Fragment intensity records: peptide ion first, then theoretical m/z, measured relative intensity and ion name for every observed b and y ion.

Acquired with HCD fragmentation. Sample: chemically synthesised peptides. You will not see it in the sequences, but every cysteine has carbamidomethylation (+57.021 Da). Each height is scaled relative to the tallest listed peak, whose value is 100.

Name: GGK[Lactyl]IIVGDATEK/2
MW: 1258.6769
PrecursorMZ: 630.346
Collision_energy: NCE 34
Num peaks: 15
115.050 2 b2
147.113 4 y1
276.155 2 y2
315.166 100 b3
377.203 8 y3
428.250 19 b4
448.240 12 y4
541.334 6 b5
557.293 1 b11++
563.267 4 y5
620.289 30 y6
640.403 2 b6
719.357 38 y7
832.441 53 y8
945.525 27 y9

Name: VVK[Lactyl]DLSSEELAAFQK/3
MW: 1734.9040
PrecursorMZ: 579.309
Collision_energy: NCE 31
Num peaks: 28
147.113 54 y1
199.144 14 b2
247.142 4 y4++
275.171 16 y2
339.203 12 y6++
357.705 2 b6++
399.260 27 b3
422.240 30 y3
465.743 2 b8++
493.277 54 y4
514.287 40 b4
530.264 16 b9++
564.314 100 y5
586.806 11 b10++
622.324 4 b11++
627.371 27 b5
669.333 9 y12++
677.398 42 y6
714.403 7 b6
769.391 3 y13++
795.406 1 b14++
801.435 10 b7
806.441 27 y7
930.478 12 b8
935.483 16 y8
1059.520 15 b9
1337.658 4 y12
1537.774 1 y13

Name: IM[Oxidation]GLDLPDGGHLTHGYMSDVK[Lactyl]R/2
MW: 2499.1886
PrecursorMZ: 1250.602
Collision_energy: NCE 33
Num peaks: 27
175.119 76 y1
261.127 12 b2
318.148 33 b3
375.235 20 y2
431.232 11 b4
474.303 100 y3
546.259 42 b5
589.330 17 y4
659.343 13 b6
676.362 17 y5
758.372 9 y12++
807.403 32 y6
815.394 32 y14++
912.924 32 b17++
921.434 43 y16++
928.444 10 b9
970.466 23 y7
977.976 22 y17++
1027.488 82 y8
1122.525 11 b11
1164.547 72 y9
1265.594 74 y10
1378.678 25 y11
1515.737 12 y12
1629.780 23 y14
1824.841 10 b17
1841.860 39 y16

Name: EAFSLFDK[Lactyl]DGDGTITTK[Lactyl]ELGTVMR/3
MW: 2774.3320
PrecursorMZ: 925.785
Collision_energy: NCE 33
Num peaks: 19
175.119 63 y1
201.087 14 b2
306.159 21 y2
348.155 10 b3
405.228 13 y3
435.187 9 b4
506.276 25 y4
548.271 11 b5
563.297 100 y5
676.381 56 y6
805.424 73 y7
1005.540 46 y8
1010.483 6 b8
1106.587 49 y9
1125.510 6 b9
1135.539 58 b20++
1207.635 81 y10
1320.719 23 y11
1421.767 5 y12

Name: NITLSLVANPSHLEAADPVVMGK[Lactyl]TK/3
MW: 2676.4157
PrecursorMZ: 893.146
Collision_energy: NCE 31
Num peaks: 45
147.113 20 y1
228.134 100 b2
248.160 29 y2
329.182 43 b3
442.266 9 b4
448.277 6 y3
466.268 24 y8++
505.298 40 y4
523.781 1 y9++
529.298 13 b5
559.300 1 y10++
624.341 4 b12++
636.339 37 y5
642.382 3 b6
735.407 39 y6
741.451 9 b7
784.411 13 y14++
812.488 2 b8
816.441 63 b16++
827.927 2 y15++
834.475 11 y7
873.955 2 b17++
876.453 43 y16++
922.481 1 b18++
931.528 75 y8
933.475 16 y17++
968.993 12 y18++
1018.528 27 y19++
1046.555 11 y9
1075.070 10 y20++
1115.580 1 b22++
1117.592 11 y10
1118.586 30 y21++
1175.128 13 y22++
1188.629 23 y11
1225.652 20 y23++
1247.674 1 b12
1317.672 18 y12
1430.756 13 y13
1489.801 1 b14
1560.838 1 b15
1567.815 8 y14
1654.847 1 y15
1746.902 5 b17
1751.900 6 y16

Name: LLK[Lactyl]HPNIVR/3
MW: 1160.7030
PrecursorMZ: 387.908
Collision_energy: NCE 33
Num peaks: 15
175.119 17 y1
227.175 3 b2
274.187 6 y2
299.687 7 y5++
368.217 17 y6++
387.271 10 y3
388.227 3 b6++
427.292 4 b3
468.275 6 y7++
501.314 20 y4
524.817 3 y8++
598.367 100 y5
735.426 22 y6
775.446 1 b6
935.542 2 y7

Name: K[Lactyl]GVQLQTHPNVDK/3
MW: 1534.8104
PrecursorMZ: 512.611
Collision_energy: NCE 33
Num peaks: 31
147.113 26 y1
243.140 2 b4++
258.145 42 b2
262.140 21 y2
286.656 3 y5++
299.682 1 b5++
355.185 3 y6++
357.213 49 b3
361.208 10 y3
405.709 3 y7++
414.235 2 b7++
469.738 2 y8++
475.251 10 y4
482.764 2 b8++
485.272 20 b4
526.280 12 y9++
572.304 100 y5
588.312 5 b10++
590.309 13 y10++
598.356 8 b5
639.844 8 y11++
668.354 18 y12++
695.360 3 b12++
709.363 17 y6
726.414 3 b6
810.410 28 y7
827.462 3 b7
938.469 19 y8
964.521 3 b8
1051.553 24 y9
1179.612 4 y10

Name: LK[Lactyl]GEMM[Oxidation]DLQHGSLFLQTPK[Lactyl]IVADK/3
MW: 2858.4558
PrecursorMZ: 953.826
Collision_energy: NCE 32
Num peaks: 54
147.113 20 y1
262.140 18 y2
314.207 100 b2
333.177 36 y3
371.229 27 b3
373.226 1 y6++
421.753 10 y7++
432.245 38 y4
447.191 1 b7++
472.277 13 y8++
500.271 12 b4
536.306 1 y9++
545.329 18 y5
631.312 2 b5
636.292 8 b10++
664.802 5 b11++
708.318 7 b12++
745.445 5 y6
764.860 13 b13++
766.440 1 y13++
778.347 2 b6
838.395 6 b14++
842.498 85 y7
863.480 12 y15++
893.374 2 b7
894.937 3 b15++
943.546 47 y8
958.966 4 b16++
984.052 3 y17++
1006.458 1 b8
1009.490 1 b17++
1041.565 4 y18++
1058.016 3 b18++
1071.604 20 y9
1115.083 6 y19++
1134.517 5 b9
1158.074 4 b19++
1180.603 4 y20++
1184.688 21 y10
1214.616 4 b20++
1245.124 5 y21++
1271.576 4 b10
1273.635 35 y22++
1331.757 16 y11
1373.693 3 y23++
1415.629 1 b12
1444.841 6 y12
1528.713 3 b13
1531.873 2 y13
1588.895 7 y14
1675.782 1 b14
1725.953 4 y15
1788.866 1 b15
1854.012 1 y16

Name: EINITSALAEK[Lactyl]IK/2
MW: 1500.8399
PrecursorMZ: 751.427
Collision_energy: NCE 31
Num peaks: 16
147.113 16 y1
243.134 28 b2
260.197 25 y2
357.177 51 b3
460.313 16 y3
470.261 2 b4
573.342 4 y10++
589.356 25 y4
660.393 26 y5
773.477 31 y6
844.514 13 y7
913.499 2 b9
931.546 61 y8
1032.594 100 y9
1145.678 2 y10
1259.721 11 y11

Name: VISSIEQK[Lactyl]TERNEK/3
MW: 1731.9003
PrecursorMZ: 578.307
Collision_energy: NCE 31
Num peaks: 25
147.113 8 y1
213.160 25 b2
276.155 2 y2
300.192 2 b3
338.175 1 y5++
387.224 1 b4
388.698 1 y6++
390.198 2 y3
479.266 1 b8++
488.757 1 y7++
546.299 5 y4
552.786 4 y8++
617.307 12 y9++
672.362 1 b11++
673.849 9 y10++
675.342 3 y5
717.365 12 y11++
760.881 100 y12++
776.390 8 y6
817.423 12 y13++
976.506 6 y7
1104.564 6 y8
1233.607 5 y9
1346.691 1 y10
1433.723 1 y11

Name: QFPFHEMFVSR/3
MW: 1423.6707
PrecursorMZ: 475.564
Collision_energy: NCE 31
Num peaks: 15
175.119 85 y1
181.113 10 y3++
254.648 11 y4++
276.134 5 b2
361.219 68 y3
453.219 78 y7++
508.288 100 y4
520.255 3 b4
526.753 22 y8++
575.279 66 y9++
625.787 2 b10++
639.328 74 y5
768.371 80 y6
905.430 45 y7
1052.498 4 y8